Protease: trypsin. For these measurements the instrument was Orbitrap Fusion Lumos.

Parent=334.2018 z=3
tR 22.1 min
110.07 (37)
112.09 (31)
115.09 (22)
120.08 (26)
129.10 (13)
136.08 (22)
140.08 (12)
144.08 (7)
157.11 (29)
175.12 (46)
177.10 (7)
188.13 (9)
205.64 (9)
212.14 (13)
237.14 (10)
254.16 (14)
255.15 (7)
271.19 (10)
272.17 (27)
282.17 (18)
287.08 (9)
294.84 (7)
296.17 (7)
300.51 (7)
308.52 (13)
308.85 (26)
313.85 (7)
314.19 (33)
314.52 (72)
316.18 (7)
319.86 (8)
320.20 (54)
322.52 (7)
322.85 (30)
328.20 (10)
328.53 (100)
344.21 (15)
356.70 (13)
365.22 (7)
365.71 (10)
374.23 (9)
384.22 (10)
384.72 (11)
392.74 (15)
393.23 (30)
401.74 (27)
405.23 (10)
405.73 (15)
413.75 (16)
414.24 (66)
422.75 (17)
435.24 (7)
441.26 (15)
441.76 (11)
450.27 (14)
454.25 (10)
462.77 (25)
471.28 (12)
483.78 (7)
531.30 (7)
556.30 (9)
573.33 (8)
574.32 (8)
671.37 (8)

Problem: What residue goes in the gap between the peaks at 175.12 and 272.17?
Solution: The gap is 97.05, which matches proline (P), residue mass 97.05.

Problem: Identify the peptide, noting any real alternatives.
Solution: RPRYRPR
Confidence: 0.99
Next best: none close

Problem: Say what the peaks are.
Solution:
* 112.09 = Imm-R-17
* 136.08 = Imm-Y
* 157.11 = y1-18
* 175.12 = y1
* 205.64 = b3^2
* 237.14 = b2-17
* 254.16 = b2
* 255.15 = y2-17
* 272.17 = y2
* 282.17 = y6^3
* 296.17 = y4^2
* 328.20 = parent-18^3
* 328.53 = parent-17^3
* 356.70 = b5-17^2
* 365.22 = b5^2
* 365.71 = y5-17^2
* 374.23 = y5^2
* 405.23 = b6-17^2
* 413.75 = b6^2
* 414.24 = y6-17^2
* 422.75 = y6^2
* 556.30 = b4-17
* 573.33 = b4
* 574.32 = y4-17